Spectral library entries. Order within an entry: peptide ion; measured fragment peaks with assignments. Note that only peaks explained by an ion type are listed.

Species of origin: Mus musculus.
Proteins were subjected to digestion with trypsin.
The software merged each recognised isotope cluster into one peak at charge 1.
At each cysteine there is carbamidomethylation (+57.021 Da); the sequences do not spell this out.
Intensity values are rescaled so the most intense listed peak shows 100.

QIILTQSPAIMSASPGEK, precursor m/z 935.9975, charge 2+
picco 129.1023: 20 "y1-H2O";
picco 130.0867: 22 "y1-NH3";
picco 147.1124: 26 "y1";
picco 185.0928: 17 "internal SP";
picco 216.0968: 15 "internal QS";
picco 230.1146: 23 "internal TQ";
picco 242.1490: 15 "b2";
picco 256.1284: 16 "internal SPA";
picco 282.1809: 19 "internal PAI";
picco 317.1454: 19 "internal TQS";
picco 338.2069: 41 "b3-NH3";
picco 430.2281: 79 "y4";
picco 451.2928: 32 "b4-NH3";
picco 517.2619: 24 "y5";
picco 552.3365: 56 "b5-NH3";
picco 675.3264: 29 "y7";
picco 767.4338: 16 "b7-NH3";
picco 806.3679: 39 "y8";
picco 919.4435: 16 "y9";
picco 1087.5468: 100 "y11";
picco 1174.5740: 57 "y12";
picco 1302.6252: 22 "y13";
picco 1403.6652: 22 "y14"
Match confidence: 0.95